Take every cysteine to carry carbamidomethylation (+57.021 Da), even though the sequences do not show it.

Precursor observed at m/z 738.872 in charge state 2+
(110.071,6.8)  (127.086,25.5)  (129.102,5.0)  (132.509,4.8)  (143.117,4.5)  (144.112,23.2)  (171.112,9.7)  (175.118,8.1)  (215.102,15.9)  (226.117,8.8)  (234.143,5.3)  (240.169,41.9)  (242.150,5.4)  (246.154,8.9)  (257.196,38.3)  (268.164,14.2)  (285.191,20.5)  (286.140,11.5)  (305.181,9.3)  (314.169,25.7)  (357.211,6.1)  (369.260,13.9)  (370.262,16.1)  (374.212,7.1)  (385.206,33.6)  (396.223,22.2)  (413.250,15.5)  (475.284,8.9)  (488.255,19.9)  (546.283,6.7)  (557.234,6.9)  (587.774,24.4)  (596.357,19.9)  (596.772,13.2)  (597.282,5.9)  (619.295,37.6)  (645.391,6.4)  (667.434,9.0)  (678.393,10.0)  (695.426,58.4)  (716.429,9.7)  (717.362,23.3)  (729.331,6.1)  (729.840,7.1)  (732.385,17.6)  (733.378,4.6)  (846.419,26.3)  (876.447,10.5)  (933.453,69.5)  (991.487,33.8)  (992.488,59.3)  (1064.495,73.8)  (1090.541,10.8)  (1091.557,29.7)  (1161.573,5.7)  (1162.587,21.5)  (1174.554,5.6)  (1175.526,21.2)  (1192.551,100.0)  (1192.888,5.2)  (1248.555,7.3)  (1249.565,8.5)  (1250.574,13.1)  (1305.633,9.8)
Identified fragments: a1 = 144.112, y1 = 175.118, internal IQ = 242.150, y2 = 246.154, a2 = 257.196, b2-17 = 268.164, b2 = 285.191, y3 = 374.212, b3-17 = 396.223, b3 = 413.250, y4 = 488.255, y10-18^2 = 587.774, y5 = 619.295, y6 = 732.385, y7 = 846.419, y8 = 933.453, y9 = 1064.495, y10-17 = 1175.526, y10 = 1192.551, y11 = 1305.633
Putative peptide: K(carb)IQMSNLMNQAR
Match confidence: 90%
Lower-ranked matches: none
Modified residues: carbamylation on K1 | Molecular formula: C59H105N21O19S2 | Calculated monoisotopic mass: 1475.7337 Da | Bonds covered: 11 of 11 | Organism: Homo sapiens | Residues whose order the peaks leave open: none

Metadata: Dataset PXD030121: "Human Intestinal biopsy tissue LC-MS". Material from Homo sapiens was analysed. The sample was digested using trypsin. MS/MS on Orbitrap Exploris 480, fragmentation by HCD.